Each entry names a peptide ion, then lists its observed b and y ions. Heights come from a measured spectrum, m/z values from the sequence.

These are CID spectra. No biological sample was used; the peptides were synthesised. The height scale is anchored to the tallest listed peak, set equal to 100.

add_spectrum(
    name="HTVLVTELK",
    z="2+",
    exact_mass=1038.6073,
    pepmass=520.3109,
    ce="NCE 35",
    productMz=np.array([239.114, 260.197, 490.287, 702.440, 780.425, 801.508, 893.509, 902.556]),
    int=np.array([33, 67, 11, 33, 56, 100, 11, 56]),
    ann=["b2", "y2", "y4", "y6", "b7", "y7", "b8", "y8"]
)

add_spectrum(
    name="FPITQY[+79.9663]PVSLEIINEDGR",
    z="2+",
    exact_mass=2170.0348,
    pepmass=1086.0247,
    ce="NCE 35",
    productMz=np.array([347.167, 358.213, 459.260, 476.210, 529.777, 573.293, 587.319, 590.253, 622.828, 703.337, 792.869, 816.421, 830.348, 856.898, 907.422, 927.401, 945.464, 963.964, 1012.490, 1026.470, 1058.548, 1113.502, 1145.580, 1226.586, 1244.648, 1341.701, 1355.628, 1468.712, 1581.796, 1584.731, 1695.839, 1813.837, 1824.882, 1926.921, 1939.909]),
    int=np.array([3, 3, 2, 5, 6, 8, 8, 19, 2, 25, 9, 33, 35, 4, 15, 13, 23, 6, 34, 34, 62, 1, 32, 15, 4, 100, 14, 10, 15, 28, 10, 12, 1, 2, 11]),
    ann=["y3", "b3", "b4", "y4", "y9^2", "y10^2", "b5", "y5", "y11^2", "y6", "y13^2", "y7", "b6", "y14^2", "y15^2", "b7", "y8", "y16^2", "y17^2", "b8", "y9", "b9", "y10", "b10", "y11", "y12", "b11", "b12", "b13", "y13", "b14", "y15", "b15", "y16", "b16"]
)

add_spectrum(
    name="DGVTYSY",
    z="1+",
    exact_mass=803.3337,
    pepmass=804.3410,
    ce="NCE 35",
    productMz=np.array([269.113, 272.124, 373.172, 432.177, 533.224, 536.235, 623.267, 632.293, 689.314]),
    int=np.array([9, 3, 11, 23, 38, 54, 100, 3, 3]),
    ann=["y2", "b3", "b4", "y3", "y4", "b5", "b6", "y5", "y6"]
)

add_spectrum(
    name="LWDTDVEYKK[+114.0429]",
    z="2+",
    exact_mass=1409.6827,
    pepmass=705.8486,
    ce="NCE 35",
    productMz=np.array([261.156, 300.171, 389.251, 390.716, 415.198, 516.245, 552.314, 556.267, 631.272, 649.307, 681.357, 730.341, 780.425, 859.383, 895.452, 996.500, 1022.447, 1111.527, 1150.542, 1297.606]),
    int=np.array([17, 34, 21, 3, 21, 11, 53, 4, 24, 38, 64, 17, 44, 19, 31, 38, 14, 100, 8, 2]),
    ann=["y1", "b2", "y2", "y5^2", "b3", "b4", "y3", "y8^2", "b5", "y9^2", "y4", "b6", "y5", "b7", "y6", "y7", "b8", "y8", "b9", "y9"]
)

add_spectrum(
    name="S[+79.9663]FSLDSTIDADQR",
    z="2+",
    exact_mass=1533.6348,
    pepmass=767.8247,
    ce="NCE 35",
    productMz=np.array([303.178, 315.074, 359.180, 402.106, 409.704, 418.204, 453.220, 489.242, 510.733, 515.190, 567.275, 604.269, 610.791, 630.217, 684.326, 717.353, 818.297, 905.432, 931.381, 1020.459, 1046.408, 1117.445, 1133.543, 1220.575, 1232.472, 1360.530]),
    int=np.array([24, 16, 5, 15, 4, 25, 40, 16, 6, 13, 15, 100, 44, 16, 12, 51, 23, 36, 11, 55, 18, 4, 18, 9, 12, 4]),
    ann=["y2", "b2", "y6^2", "b3", "y7^2", "y3", "y8^2", "y4", "y9^2", "b4", "y10^2", "y5", "y11^2", "b5", "y12^2", "y6", "b7", "y8", "b8", "y9", "b9", "b10", "y10", "y11", "b11", "b12"]
)

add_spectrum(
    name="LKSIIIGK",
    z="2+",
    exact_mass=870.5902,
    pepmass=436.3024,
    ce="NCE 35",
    productMz=np.array([204.134, 242.186, 317.218, 329.218, 379.760, 430.302, 543.386, 555.386, 630.419, 668.471, 725.492, 758.513]),
    int=np.array([4, 20, 5, 2, 12, 4, 7, 3, 100, 5, 2, 4]),
    ann=["y2", "b2", "y3", "b3", "y7^2", "y4", "y5", "b5", "y6", "b6", "b7", "y7"]
)

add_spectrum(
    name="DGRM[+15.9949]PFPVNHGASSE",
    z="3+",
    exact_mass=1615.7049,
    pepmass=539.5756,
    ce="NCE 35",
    productMz=np.array([235.092, 287.126, 322.124, 329.157, 360.660, 400.680, 409.187, 449.207, 450.183, 458.721, 476.192, 515.742, 522.741, 571.267, 573.245, 584.272, 587.242, 612.783, 644.785, 648.301, 691.817, 701.285, 720.313, 722.836, 735.333, 751.346, 800.353, 897.406]),
    int=np.array([7, 4, 8, 27, 100, 1, 8, 33, 3, 8, 8, 4, 10, 2, 1, 3, 2, 3, 2, 63, 18, 11, 15, 3, 56, 2, 4, 88]),
    ann=["y2", "b5^2", "y3", "b3", "b6^2", "y8^2", "b7^2", "y9^2", "y5", "b8^2", "b4", "b9^2", "y10^2", "y11^2", "b5", "b10^2", "y6", "b11^2", "y12^2", "b12^2", "b13^2", "y7", "b6", "y13^2", "b14^2", "y14^2", "y8", "y9"]
)

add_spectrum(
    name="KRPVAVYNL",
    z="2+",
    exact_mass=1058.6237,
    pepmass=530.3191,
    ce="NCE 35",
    productMz=np.array([246.145, 285.203, 326.219, 382.256, 407.750, 409.208, 464.772, 466.272, 481.325, 508.277, 552.362, 579.314, 651.430, 775.435, 814.493, 928.536, 931.536]),
    int=np.array([18, 9, 3, 1, 8, 19, 100, 11, 10, 11, 14, 2, 55, 16, 51, 3, 3]),
    ann=["y2", "b2", "b6^2", "b3", "b7^2", "y3", "b8^2", "y8^2", "b4", "y4", "b5", "y5", "b6", "y7", "b7", "b8", "y8"]
)

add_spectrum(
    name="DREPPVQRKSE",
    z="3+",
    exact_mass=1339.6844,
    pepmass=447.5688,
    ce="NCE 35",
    productMz=np.array([148.060, 201.093, 235.092, 249.619, 272.135, 298.145, 324.177, 347.680, 363.187, 373.711, 401.178, 411.709, 422.238, 470.764, 489.759, 498.231, 519.289, 535.285, 553.807, 597.323, 613.336, 647.347, 694.352, 746.416, 843.468]),
    int=np.array([14, 3, 11, 16, 8, 27, 5, 5, 5, 5, 62, 8, 19, 78, 14, 76, 19, 8, 100, 22, 5, 49, 8, 8, 3]),
    ann=["y1", "b3^2", "y2", "b4^2", "b2", "b5^2", "y5^2", "b6^2", "y3", "y6^2", "b3", "b7^2", "y7^2", "y8^2", "b8^2", "b4", "y4", "y9^2", "b9^2", "b10^2", "y10^2", "y5", "b6", "y6", "y7"]
)